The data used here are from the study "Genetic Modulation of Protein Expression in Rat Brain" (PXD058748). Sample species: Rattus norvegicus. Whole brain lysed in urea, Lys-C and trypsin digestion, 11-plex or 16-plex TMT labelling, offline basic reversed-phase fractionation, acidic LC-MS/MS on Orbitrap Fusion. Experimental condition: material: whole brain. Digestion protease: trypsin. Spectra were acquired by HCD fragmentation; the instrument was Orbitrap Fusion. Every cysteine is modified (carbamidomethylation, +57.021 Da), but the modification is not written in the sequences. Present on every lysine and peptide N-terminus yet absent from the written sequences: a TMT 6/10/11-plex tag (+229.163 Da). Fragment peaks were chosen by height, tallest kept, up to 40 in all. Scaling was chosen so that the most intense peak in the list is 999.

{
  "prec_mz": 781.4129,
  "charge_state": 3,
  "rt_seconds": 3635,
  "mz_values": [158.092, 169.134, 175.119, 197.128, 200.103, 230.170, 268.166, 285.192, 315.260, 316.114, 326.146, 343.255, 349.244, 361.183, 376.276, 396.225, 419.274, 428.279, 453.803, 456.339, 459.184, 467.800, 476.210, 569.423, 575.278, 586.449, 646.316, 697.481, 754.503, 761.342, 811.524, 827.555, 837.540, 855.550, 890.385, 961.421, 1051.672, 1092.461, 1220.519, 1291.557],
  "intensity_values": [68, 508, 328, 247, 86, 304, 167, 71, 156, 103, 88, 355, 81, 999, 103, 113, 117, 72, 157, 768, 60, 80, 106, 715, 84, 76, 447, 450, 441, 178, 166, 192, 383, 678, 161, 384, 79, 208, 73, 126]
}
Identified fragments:
175.12	y1 +R
361.18	y3 +GE
476.21	y4 +D
575.28	y5 +V
646.32	y6 +A
761.34	y7 +D
890.39	y8 +E
961.42	y9 +A
1092.46	y10 +M
1220.52	y11 +Q
1291.56	y12 +A
343.26	b1 +I
456.34	b2 +L
569.42	b3 +L
697.48	b4 +Q
754.50	b5 +G
855.55	b6 +T
1051.67	b8 +PV
158.09	y1-NH3
459.18	y4-NH3
837.54	b6-H2O
315.26	a1
827.56	a6
169.13	int(PV-CO)
197.13	int(PV)
200.10	int(AQ)
268.17	int(PVA)
316.11	int(AED)
396.23	int(PVAQ)
230.17	cleaved tag
Top candidate: ILLQGTPVAQMAEDAVDGER
Confidence in the match: 99%
Matched intensity: 90%; Cleavages seen: 17 of 19; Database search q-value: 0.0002; Source protein: Complement C3 (C3, P01026); Protein's organism: Rattus norvegicus